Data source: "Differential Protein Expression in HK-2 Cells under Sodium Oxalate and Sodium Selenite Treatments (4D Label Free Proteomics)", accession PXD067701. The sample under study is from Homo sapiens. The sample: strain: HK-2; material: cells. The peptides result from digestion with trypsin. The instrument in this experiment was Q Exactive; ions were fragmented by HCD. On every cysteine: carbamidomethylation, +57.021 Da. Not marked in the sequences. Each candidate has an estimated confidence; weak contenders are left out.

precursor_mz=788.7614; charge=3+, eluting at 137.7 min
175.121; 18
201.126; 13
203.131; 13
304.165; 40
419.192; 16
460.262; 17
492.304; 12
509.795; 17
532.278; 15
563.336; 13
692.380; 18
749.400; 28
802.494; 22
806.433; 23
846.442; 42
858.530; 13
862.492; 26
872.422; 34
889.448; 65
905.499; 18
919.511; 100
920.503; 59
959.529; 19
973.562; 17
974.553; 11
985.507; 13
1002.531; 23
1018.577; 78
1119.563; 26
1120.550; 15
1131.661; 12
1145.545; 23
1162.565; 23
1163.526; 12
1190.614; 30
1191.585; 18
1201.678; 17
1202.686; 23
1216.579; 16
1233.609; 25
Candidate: VAHALAEGLGVIACIGEK[+43.0058]LDER (prob. 90%)
Modified residues: carbamylation on K18
Elemental formula: C101H170N30O33S
Calculated monoisotopic mass: 2363.2267 Da
Precursor mass error: +15.1 ppm
Intensity explained: 64%
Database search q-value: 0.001
Protein match: Triosephosphate isomerase (TPI1, P60174)
Protein positions: 114-135
Organism: Homo sapiens
Observed mass: 2363.262 Da
Residues whose order the peaks leave open: V1-L5, G16-K18
Interpreted peaks:
175.121; 18 y1
201.126; 13 ?
203.131; 13 ?
304.165; 40 y2
419.192; 16 y3
460.262; 17 b10^2+
492.304; 12 b5
509.795; 17 b11^2+
532.278; 15 y4
563.336; 13 b6
692.380; 18 b7
749.400; 28 b8
802.494; 22 ?
806.433; 23 ?
846.442; 42 ?
858.530; 13 ?
862.492; 26 b9
872.422; 34 y7-17
889.448; 65 y7
905.499; 18 ?
919.511; 100 b10
920.503; 59 ?
959.529; 19 ?
973.562; 17 ?
974.553; 11 ?
985.507; 13 y8-17
1002.531; 23 y8
1018.577; 78 b11
1119.563; 26 ?
1120.550; 15 ?
1131.661; 12 b12
1145.545; 23 y9-17
1162.565; 23 y9
1163.526; 12 ?
1190.614; 30 ?
1191.585; 18 ?
1201.678; 17 ?
1202.686; 23 b13
1216.579; 16 y10-17
1233.609; 25 y10